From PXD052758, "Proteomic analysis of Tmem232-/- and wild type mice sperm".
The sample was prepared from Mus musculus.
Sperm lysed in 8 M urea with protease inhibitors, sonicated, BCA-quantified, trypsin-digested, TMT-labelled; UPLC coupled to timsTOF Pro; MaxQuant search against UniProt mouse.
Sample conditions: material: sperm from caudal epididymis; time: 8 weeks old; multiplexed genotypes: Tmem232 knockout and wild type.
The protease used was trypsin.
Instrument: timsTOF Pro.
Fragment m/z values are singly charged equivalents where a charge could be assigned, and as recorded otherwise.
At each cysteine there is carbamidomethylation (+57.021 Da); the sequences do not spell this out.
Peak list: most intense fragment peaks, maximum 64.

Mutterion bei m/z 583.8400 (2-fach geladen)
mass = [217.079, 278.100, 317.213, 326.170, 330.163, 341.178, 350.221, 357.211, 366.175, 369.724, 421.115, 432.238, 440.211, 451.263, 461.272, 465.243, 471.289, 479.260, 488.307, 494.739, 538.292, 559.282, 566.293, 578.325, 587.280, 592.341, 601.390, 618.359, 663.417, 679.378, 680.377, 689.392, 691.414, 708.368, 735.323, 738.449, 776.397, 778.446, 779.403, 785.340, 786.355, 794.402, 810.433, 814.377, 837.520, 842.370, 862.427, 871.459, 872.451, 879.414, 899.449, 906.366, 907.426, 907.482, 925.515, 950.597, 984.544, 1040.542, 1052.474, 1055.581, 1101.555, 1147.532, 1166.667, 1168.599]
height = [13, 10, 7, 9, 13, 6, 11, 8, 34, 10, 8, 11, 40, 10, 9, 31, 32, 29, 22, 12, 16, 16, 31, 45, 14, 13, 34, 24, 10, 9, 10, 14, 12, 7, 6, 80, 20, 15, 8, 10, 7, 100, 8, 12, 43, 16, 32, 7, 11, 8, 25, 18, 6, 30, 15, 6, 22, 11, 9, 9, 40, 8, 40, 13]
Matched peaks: 488.307: y4; 601.390: y5 +I; 738.449: y6 +H; 369.724: y6^2; 837.520: y7 +V; 950.597: y8 +L; 217.079: b2 +SE; 330.163: b3 +L; 566.293: b5 +VH; 679.378: b6 +I; 794.402: b7 +D; 907.482: b8 +I; 471.289: y4-17; 776.397: b7-18; 1166.667: parent; 366.175: internal HID; 465.243: internal VHID; 479.260: internal ELVH
Possible peptides:
1) SELVHIDIIK, probability 0.99
Mods: none; Molecular formula: C53H91N13O16; Calculated monoisotopic mass: 1165.6707 Da; Error: -4.5 ppm; Bonds covered: 7 of 9; Protein: Dynein axonemal intermediate chain 1 (Dnai1, Q8C0M8); Position in protein: 469-478; Taxon: Mus musculus; Order not fixed by the main ion series: S1-E2, I9-K10